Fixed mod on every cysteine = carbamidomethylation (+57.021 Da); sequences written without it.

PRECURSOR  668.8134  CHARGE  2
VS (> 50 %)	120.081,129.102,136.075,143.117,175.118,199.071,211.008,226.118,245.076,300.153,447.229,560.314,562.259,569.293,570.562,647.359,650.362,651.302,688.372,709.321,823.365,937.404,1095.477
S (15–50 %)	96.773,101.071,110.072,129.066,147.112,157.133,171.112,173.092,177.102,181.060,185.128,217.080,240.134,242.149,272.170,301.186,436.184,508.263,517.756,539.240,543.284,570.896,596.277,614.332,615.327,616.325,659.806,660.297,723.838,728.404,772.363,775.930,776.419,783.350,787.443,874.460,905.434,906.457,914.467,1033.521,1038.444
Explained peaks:
175.118 → y1+
447.229 → y4+
562.259 → y5+
709.321 → y6+
823.365 → y7+
937.404 → y8+
1038.444 → y9+
1095.477 → y10+
129.066 → b2+
242.149 → b3+
539.240 → y10-H2O++
596.277 → y11-NH3++
101.071 → a2+
659.806 → prec-H2O++
660.297 → prec-NH3++
120.081 → immonium F
Proposed peptide: GALGTNNFDANSR, 99%
Molecular formula: C54H85N19O21
Theoretical neutral mass: 1335.6167 Da
Mass error: -3.4 ppm
Explained intensity: 28%
Cleavages seen: 9 of 12

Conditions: Protease used: trypsin. Spectra from Q Exactive, fragmentation method HCD.